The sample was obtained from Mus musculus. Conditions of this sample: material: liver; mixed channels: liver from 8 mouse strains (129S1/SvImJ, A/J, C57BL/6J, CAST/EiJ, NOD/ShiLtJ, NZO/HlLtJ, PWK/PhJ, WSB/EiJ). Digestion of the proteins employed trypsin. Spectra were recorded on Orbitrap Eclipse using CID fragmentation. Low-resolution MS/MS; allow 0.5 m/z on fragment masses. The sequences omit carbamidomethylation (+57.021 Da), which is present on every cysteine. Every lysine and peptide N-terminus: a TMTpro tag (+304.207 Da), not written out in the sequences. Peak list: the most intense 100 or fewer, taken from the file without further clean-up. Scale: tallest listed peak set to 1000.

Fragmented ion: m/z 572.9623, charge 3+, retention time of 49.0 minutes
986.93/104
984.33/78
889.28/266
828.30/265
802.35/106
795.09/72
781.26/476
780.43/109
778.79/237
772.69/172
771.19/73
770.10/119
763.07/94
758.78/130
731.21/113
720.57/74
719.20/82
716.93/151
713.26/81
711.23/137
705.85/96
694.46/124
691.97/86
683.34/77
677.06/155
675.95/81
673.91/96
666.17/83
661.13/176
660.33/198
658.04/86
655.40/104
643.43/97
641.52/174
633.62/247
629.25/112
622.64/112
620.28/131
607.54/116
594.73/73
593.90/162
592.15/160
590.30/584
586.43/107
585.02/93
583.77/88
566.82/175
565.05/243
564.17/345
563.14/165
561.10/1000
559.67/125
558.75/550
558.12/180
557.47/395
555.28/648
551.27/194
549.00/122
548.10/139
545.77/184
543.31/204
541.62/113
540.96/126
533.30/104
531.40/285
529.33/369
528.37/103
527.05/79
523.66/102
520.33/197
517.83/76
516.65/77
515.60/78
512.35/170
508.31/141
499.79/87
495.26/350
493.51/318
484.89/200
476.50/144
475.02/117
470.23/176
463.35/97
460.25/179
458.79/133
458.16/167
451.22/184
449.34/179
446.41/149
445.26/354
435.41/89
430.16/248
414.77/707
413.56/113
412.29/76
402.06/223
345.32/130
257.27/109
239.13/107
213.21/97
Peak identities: 345.32 [y3 +GLR], 460.25 [y4 +S(fo)], 531.40 [y5 +A], 660.33 [y6 +E], 731.21 [y7 +A], 828.30 [y8 +P], 414.77 [y8 2+], 458.16 [y9 2+ +S], 515.60 [y10 2+ +D], 564.17 [y11 2+ +P], 590.30 [b3 +AVD], 802.35 [b5 +PD], 889.28 [b6 +S], 493.51 [b7 2+ +P], 529.33 [b8 2+ +A], 593.90 [b9 2+ +E], 629.25 [b10 2+ +A]
Candidate: AVDPDSPAEAS(fo)GLR
Est. probability: 0.90
Could also be: -
Formula: C66[13C]7H118N18[15N]2O27
Mass error: -0.0 ppm
Intensity explained: 24%
Bond coverage: 9 of 13
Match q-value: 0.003
Protein's organism: Mus musculus
Precursor neutral mass: 1715.865 Da